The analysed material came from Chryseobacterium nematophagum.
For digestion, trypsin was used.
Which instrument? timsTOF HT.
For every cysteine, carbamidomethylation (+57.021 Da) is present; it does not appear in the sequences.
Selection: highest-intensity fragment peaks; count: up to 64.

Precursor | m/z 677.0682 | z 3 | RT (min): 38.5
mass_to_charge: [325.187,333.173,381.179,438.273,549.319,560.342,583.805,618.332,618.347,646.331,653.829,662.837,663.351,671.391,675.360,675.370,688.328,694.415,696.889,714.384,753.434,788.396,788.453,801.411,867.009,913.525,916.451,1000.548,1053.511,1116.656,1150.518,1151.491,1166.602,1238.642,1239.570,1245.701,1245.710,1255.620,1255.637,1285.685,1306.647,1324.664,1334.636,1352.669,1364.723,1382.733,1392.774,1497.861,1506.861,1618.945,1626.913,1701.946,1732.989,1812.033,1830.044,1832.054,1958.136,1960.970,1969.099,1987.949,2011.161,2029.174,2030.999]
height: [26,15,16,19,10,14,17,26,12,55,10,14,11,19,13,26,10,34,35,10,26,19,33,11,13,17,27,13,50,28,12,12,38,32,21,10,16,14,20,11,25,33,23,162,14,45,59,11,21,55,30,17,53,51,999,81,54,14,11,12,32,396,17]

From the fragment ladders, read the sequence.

Precursor m/z 677.0682 at 3+ works out to 2028.183 Da neutral mass.

Reading from the C-terminal end, the y series starts at water plus a proton (19.018):
y? 333.173: +314.155 = a gap that could be K + W, or Q + W
y? 560.342: +227.169 = a gap that could be K + V
y? 675.370: +115.028 = D
y? 788.453: +113.083 = L/I
y? 1116.656: +328.203 = an unresolved gap
y? 1245.701: +129.045 = E
y? 1392.774: +147.073 = F
y? 1618.945: +226.171 = tentatively L/I + L/I
y? 1732.989: +114.044 = N
y? 1830.044: +97.055 = P
y? 1958.136: +128.092 = K
From the final y ion to the whole peptide (MH+): 71.05 = A

b series read N-terminus first; origin at a proton (1.007):
b? 913.525: +912.518 = an unresolved gap
b? 1000.548: +87.023 = S

b 1000.548 plus y 788.453 differs from the neutral mass plus two protons by 241.20 = a gap that could be K + L/I

Combined: AKPN[gap 226.171]FES[gap 241.20]LD[gap 227.169][gap 314.155]. These steps give only the mass of each gap. Read L as L or I.

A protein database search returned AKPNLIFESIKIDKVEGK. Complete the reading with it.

Gap 226.171 -> LI (226.168)
Gap 241.20 -> IK (241.179)
Gap 227.169 -> KV (227.163)
Gap 314.155 -> EGK (314.159)
Whole peptide: calculated 2028.162 Da, measured 2028.183.

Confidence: confident, 99%
Assigned peaks: int(PNL) at 325.187, y3+ at 333.173, int(PNLI) at 438.273, y5+ at 560.342, p-NH3+++ at 671.391, y6+ at 675.370, y12++ at 696.889, int(PNLIFE) at 714.384, y13++ at 753.434, y7+ at 788.453, b8+ at 913.525, b9+ at 1000.548, y10+ at 1116.656, y11+ at 1245.701, y12+ at 1392.774, y14+ at 1618.945, y15+ at 1732.989, y16-H2O+ at 1812.033, y16+ at 1830.044, y17+ at 1958.136, p+ at 2029.174